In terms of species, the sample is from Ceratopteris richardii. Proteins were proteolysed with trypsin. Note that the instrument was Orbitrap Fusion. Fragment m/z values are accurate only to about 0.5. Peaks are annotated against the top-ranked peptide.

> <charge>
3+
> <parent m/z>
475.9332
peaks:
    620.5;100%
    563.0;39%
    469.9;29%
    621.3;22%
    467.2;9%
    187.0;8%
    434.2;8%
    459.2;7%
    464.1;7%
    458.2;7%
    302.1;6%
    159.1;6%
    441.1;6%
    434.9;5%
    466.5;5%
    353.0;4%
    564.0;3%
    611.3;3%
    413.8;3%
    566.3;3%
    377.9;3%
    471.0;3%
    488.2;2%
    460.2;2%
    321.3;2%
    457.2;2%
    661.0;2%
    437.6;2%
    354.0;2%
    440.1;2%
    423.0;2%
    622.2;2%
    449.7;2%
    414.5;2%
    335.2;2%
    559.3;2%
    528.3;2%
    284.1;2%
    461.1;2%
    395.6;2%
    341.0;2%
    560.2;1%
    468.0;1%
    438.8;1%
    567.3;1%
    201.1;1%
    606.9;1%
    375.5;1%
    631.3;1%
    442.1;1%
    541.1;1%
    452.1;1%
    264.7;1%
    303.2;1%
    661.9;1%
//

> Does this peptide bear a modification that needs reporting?
Modifications to report: none.

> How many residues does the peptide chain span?
Residue count: 13.

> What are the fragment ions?
620.5: y11^2 | 563.0: y10^2 | 187.0: b2 | 434.2: y8^2 | 302.1: b3 | 377.9: y7^2 | 488.2: b4 | 321.3: y6^2

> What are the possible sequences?
1) DADWALLIGAKPR | confident

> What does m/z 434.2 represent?
The peak at m/z 434.2 belongs to y8^2, i.e. the last 8 residues (LLIGAKPR), charge 2+.